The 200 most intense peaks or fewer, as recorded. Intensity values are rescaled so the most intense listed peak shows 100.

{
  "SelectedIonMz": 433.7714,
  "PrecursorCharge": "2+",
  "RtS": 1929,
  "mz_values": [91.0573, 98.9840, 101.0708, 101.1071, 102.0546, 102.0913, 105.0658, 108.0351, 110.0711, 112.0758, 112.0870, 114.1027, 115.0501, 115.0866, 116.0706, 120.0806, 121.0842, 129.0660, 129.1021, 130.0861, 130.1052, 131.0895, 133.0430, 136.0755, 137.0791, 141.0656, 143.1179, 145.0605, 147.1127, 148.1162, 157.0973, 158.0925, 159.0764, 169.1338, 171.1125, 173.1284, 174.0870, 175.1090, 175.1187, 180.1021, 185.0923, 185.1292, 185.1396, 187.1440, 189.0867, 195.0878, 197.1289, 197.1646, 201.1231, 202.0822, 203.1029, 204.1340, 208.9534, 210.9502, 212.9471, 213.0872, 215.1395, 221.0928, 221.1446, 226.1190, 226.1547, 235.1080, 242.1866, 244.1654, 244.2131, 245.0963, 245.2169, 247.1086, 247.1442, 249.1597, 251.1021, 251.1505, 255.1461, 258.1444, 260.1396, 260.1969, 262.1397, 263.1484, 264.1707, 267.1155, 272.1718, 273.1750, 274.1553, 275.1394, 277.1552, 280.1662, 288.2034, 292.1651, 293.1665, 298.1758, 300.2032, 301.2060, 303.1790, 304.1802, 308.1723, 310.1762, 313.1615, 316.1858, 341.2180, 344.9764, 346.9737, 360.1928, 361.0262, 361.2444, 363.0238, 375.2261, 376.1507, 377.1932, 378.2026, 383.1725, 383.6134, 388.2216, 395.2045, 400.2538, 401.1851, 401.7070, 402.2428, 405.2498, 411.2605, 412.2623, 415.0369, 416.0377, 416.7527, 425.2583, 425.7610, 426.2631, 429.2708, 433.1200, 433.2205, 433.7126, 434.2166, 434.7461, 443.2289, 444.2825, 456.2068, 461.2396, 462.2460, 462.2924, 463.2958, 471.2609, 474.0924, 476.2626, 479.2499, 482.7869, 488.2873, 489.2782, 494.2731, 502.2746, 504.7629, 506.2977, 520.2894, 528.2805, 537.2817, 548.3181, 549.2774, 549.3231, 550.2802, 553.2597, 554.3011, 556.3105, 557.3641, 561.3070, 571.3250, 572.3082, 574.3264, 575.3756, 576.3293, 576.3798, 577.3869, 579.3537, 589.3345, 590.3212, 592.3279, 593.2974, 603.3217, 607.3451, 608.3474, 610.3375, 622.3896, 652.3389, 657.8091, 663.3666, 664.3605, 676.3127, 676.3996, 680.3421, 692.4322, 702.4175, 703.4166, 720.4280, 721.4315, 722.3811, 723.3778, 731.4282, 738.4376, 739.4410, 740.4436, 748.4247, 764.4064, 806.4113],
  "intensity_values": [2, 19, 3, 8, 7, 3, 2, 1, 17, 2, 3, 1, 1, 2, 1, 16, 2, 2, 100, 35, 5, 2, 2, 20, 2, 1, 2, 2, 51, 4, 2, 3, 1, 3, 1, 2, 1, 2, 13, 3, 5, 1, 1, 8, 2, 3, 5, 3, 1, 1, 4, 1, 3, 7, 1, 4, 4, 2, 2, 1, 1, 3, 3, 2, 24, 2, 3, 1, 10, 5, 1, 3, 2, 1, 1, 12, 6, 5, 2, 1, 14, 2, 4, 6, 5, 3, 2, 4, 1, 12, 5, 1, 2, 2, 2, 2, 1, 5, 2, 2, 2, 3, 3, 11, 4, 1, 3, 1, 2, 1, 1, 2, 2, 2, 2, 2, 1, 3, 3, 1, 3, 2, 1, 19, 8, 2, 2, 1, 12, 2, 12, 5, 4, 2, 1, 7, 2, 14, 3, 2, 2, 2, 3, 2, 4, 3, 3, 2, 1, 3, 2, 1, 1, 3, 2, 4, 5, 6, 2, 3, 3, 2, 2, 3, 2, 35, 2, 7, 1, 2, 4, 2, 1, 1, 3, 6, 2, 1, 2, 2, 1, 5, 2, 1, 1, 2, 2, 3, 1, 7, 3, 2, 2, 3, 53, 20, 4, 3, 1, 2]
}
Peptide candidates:
- KYLTTLK, probability 99%
Error: +1.1 ppm
Cleavages seen: 6 of 6
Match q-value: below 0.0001
Peak annotations:
- 101.1071: a1
- 129.1021: y1-H2O
- 130.0861: y1-NH3
- 130.1052: y1-H2O 13C
- 131.0895: y1-NH3 13C
- 136.0755: imm Y
- 137.0791: imm Y 13C
- 147.1127: y1
- 148.1162: y1 13C
- 175.1090: int(TT-CO)
- 185.0923: int(TT-H2O)
- 187.1440: int(LT-CO)
- 197.1289: int(LT-H2O)
- 203.1029: int(TT)
- 215.1395: int(LT)
- 242.1866: y2-H2O
- 249.1597: int(YL-CO)
- 260.1969: y2
- 264.1707: a2
- 274.1553: b2-H2O
- 275.1394: b2-NH3
- 277.1552: int(YL)
- 292.1651: b2
- 293.1665: b2 13C
- 298.1758: int(LTT-H2O)
- 316.1858: int(LTT)
- 360.1928: int(YLT-H2O)
- 361.2444: y3
- 378.2026: int(YLT)
- 388.2216: b3-NH3
- 405.2498: b3
- 425.2583: precursor-NH3^2+
- 425.7610: precursor-NH3^2+ 13C
- 426.2631: precursor-NH3^2+ 13C2
- 429.2708: int(LTTL)
- 444.2825: y4-H2O
- 462.2924: y4
- 463.2958: y4 13C
- 479.2499: int(YLTT)
- 488.2873: b4-H2O
- 506.2977: b4
- 557.3641: y5-H2O
- 575.3756: y5
- 576.3798: y5 13C
- 577.3869: y5 13C2
- 579.3537: a5
- 589.3345: b5-H2O
- 590.3212: b5-NH3
- 607.3451: b5
- 608.3474: b5 13C
- 692.4322: a6
- 702.4175: b6-H2O
- 703.4166: b6-H2O 13C
- 720.4280: b6
- 721.4315: b6 13C
- 738.4376: y6
- 739.4410: y6 13C
- 740.4436: y6 13C2

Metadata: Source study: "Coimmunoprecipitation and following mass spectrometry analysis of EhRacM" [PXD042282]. This sample is of Entamoeba histolytica HM-1:IMSS origin. The study asks which proteins bind the Rho small GTPase EhRacM, a negative regulator of macropinocytosis in Entamoeba histolytica. HA-tagged EhRacM and an empty HA vector (mock) were expressed in trophozoites, crosslinked, and immunoprecipitated with anti-HA. Three independent co-IP pairs were analysed by shotgun proteomics. Sample details: strain: HM-1:IMSS; material: trophozoites; genotype: HA-EhRacM overexpression; treatment: DSP crosslinking; medium: BIS medium; extract: anti-HA co-immunoprecipitation eluate. The sample was digested using trypsin. Spectra from Orbitrap Fusion Lumos.